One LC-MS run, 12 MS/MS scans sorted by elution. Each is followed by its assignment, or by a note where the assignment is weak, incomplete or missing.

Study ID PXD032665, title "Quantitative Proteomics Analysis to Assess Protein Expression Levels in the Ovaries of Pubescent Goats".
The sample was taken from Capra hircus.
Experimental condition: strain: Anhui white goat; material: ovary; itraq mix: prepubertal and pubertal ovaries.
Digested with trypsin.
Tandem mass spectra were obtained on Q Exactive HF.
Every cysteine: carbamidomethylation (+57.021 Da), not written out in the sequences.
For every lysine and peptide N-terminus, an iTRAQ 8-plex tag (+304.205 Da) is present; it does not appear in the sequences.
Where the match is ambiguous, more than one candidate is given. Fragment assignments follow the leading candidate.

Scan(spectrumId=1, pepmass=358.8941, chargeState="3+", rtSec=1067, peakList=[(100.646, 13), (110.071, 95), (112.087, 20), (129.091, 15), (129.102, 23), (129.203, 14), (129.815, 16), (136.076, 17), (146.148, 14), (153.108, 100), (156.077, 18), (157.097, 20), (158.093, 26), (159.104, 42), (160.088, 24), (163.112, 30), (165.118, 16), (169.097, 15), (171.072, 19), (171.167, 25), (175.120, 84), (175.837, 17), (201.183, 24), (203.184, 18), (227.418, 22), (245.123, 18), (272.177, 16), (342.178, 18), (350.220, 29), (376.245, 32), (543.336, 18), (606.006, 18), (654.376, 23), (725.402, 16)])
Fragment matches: nothing assigned
Candidate: none found

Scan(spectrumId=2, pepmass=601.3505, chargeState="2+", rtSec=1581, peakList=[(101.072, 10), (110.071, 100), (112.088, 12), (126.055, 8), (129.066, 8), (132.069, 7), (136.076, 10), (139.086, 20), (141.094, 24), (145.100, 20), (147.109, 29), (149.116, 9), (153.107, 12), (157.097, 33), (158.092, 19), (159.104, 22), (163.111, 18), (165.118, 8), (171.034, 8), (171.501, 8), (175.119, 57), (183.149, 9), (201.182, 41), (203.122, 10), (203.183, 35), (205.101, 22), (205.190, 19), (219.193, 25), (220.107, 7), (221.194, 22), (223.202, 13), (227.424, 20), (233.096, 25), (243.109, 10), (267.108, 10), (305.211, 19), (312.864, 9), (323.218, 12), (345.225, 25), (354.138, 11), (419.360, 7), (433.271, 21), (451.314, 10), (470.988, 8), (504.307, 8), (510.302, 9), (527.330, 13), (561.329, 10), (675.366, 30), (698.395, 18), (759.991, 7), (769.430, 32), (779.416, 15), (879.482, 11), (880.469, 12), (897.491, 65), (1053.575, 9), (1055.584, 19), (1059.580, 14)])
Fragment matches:
175.119 y1
527.330 y5
698.395 y7
769.430 y8
433.271 b1
504.307 b2
561.329 b3
675.366 b4
158.092 y1-NH3
510.302 y5-NH3
101.072 Imm-Q
112.088 Imm-R-NH3
305.211 intact tag
Candidate: QAGNPLAAR, probability 70%

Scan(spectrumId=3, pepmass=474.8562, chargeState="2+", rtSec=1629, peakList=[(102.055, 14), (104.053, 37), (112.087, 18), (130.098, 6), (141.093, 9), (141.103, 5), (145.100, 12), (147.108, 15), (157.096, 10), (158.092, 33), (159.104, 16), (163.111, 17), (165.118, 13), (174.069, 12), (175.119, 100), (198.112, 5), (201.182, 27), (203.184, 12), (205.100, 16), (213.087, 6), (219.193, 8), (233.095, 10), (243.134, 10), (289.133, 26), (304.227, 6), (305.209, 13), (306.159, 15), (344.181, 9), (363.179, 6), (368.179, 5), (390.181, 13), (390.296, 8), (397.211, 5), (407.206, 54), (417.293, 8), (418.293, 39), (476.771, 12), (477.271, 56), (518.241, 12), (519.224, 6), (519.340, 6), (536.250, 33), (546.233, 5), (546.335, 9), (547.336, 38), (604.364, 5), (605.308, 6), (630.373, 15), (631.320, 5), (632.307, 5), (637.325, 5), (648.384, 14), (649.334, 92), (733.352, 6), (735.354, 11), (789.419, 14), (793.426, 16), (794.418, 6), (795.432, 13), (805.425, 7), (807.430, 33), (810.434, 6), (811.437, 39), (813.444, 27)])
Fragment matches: nothing assigned
Candidate: unknown

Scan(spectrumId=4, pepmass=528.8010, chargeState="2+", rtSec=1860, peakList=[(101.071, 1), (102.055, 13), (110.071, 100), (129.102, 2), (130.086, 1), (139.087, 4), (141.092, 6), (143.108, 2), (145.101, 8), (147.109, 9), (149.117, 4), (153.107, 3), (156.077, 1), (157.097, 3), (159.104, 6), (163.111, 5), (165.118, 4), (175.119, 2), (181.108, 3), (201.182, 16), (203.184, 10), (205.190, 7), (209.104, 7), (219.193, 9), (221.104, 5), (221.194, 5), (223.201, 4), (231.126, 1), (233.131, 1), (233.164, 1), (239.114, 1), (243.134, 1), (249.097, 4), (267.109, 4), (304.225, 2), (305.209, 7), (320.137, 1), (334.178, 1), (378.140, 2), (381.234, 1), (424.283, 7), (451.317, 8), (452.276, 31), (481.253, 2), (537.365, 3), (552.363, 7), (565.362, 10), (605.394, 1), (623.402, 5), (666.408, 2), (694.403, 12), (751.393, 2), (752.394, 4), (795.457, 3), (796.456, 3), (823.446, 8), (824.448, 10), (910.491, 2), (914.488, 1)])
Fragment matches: nothing assigned
Candidate: unidentified

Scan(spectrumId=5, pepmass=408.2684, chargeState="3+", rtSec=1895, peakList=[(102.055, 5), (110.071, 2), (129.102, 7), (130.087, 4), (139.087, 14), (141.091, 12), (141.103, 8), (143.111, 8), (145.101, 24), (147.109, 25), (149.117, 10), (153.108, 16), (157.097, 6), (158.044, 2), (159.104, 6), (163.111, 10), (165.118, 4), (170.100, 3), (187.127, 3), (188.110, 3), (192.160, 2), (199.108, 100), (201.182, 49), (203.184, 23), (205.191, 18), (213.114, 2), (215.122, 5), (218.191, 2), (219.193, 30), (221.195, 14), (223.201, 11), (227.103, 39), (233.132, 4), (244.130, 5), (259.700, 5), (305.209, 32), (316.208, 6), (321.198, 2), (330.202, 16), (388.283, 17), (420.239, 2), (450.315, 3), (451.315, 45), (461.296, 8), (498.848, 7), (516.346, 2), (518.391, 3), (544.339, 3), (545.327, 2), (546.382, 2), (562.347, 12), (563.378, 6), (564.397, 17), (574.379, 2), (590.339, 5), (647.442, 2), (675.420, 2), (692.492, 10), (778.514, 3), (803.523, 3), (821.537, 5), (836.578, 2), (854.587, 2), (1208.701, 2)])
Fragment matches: nothing assigned
Candidate: not identified

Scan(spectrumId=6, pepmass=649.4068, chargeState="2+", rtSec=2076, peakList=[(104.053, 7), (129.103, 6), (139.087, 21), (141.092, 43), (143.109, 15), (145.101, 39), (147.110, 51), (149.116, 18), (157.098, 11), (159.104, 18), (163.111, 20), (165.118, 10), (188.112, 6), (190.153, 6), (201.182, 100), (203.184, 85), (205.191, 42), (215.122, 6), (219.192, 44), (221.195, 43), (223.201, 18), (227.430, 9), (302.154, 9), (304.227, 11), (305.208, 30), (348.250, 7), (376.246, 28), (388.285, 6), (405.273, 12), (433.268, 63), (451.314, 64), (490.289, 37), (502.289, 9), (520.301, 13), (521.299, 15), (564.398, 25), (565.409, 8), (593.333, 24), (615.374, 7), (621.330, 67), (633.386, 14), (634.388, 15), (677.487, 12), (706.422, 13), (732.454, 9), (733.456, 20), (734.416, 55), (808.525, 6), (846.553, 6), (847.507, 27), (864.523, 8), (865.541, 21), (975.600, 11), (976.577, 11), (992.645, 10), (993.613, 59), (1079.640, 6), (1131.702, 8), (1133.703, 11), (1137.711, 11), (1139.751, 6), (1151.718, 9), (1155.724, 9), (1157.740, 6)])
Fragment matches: nothing assigned
Candidate: unassigned

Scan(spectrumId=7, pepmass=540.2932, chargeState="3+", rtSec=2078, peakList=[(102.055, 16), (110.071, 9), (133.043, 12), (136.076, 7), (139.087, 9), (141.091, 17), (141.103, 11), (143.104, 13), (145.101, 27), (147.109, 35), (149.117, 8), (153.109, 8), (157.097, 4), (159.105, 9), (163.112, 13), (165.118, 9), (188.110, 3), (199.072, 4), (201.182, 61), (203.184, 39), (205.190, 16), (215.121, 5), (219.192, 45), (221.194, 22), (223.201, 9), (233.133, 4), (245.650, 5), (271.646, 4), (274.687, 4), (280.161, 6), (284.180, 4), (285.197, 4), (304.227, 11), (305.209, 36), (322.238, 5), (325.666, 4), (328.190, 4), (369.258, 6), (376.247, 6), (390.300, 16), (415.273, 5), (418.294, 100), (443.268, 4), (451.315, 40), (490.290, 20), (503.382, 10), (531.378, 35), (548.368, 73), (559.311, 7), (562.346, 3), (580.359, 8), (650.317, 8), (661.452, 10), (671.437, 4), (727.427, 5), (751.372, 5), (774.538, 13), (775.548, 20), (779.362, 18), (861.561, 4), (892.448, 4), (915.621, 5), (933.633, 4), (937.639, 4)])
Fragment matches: nothing assigned
Candidate: unassigned

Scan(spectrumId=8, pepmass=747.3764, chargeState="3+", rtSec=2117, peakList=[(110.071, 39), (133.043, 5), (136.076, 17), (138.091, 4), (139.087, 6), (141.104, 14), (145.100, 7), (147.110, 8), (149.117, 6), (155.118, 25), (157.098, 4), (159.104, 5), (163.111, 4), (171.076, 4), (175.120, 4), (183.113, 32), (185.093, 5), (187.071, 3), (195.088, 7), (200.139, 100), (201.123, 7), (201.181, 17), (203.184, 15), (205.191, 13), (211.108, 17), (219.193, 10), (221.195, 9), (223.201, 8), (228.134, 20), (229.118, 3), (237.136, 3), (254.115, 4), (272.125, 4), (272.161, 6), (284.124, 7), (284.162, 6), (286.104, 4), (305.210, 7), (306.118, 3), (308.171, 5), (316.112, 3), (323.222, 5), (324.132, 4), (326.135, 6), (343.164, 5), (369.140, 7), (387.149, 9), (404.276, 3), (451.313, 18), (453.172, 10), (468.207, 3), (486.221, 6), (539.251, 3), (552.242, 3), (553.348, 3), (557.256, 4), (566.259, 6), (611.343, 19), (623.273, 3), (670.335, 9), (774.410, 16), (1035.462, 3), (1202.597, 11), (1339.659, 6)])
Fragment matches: nothing assigned
Candidate: unknown

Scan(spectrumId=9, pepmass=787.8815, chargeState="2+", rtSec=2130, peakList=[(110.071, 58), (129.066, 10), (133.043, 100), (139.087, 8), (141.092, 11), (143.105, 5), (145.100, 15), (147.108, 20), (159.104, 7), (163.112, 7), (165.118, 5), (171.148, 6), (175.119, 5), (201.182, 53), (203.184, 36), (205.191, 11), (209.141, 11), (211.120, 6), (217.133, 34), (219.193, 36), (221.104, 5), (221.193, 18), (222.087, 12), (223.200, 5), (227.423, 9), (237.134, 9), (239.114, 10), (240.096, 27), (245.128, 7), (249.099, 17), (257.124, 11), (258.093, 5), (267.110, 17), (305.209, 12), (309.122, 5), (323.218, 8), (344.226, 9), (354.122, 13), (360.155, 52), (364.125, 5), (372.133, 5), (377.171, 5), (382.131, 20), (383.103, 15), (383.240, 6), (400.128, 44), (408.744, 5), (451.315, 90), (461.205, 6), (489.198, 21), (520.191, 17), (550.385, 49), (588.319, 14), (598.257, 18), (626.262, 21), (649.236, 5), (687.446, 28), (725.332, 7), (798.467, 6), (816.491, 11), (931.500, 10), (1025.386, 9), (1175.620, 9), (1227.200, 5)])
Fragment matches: nothing assigned
Candidate: not identified

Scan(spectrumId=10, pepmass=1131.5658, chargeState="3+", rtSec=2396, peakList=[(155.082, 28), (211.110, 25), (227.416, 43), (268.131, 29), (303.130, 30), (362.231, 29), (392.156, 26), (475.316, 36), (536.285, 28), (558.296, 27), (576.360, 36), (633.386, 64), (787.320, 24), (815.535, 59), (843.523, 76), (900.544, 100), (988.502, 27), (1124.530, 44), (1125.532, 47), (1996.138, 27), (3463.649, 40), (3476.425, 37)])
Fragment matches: nothing assigned
Candidate: none found

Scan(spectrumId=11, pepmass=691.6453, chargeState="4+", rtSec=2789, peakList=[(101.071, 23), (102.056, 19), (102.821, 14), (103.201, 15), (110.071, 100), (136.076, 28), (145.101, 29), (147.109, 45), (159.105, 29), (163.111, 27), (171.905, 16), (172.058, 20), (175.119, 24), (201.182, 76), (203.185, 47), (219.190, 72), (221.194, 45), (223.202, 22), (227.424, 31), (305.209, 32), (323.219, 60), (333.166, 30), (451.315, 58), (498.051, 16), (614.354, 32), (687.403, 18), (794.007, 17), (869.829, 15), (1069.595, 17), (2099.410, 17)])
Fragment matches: nothing assigned
Candidate: none found

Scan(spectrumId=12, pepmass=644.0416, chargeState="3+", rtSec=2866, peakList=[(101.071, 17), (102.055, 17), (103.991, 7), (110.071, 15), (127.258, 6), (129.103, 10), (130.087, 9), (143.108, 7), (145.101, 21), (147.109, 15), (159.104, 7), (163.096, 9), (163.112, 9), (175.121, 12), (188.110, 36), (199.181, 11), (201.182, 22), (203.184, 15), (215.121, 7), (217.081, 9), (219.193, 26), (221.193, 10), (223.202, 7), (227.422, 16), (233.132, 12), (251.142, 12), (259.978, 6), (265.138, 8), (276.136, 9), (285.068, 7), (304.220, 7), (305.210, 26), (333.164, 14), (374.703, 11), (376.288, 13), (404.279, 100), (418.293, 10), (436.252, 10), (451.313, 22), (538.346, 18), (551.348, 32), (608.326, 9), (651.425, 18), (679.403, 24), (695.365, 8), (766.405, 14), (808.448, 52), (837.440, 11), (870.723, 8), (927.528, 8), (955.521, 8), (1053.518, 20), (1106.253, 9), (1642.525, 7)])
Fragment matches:
451.313 y1
538.346 y2
651.425 y3
436.252 b1
608.326 b3
695.365 b4
766.405 b5
837.440 b6
1053.518 b8
102.055 Imm-E
305.210 intact tag
Candidate: MTASAASELILSK, probability 98%
Precursor error: -1.9 ppm; Matched intensity: 21%; Bonds covered: 9 of 12; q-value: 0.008; Stretches of unproven order: T2-A3, S7-E8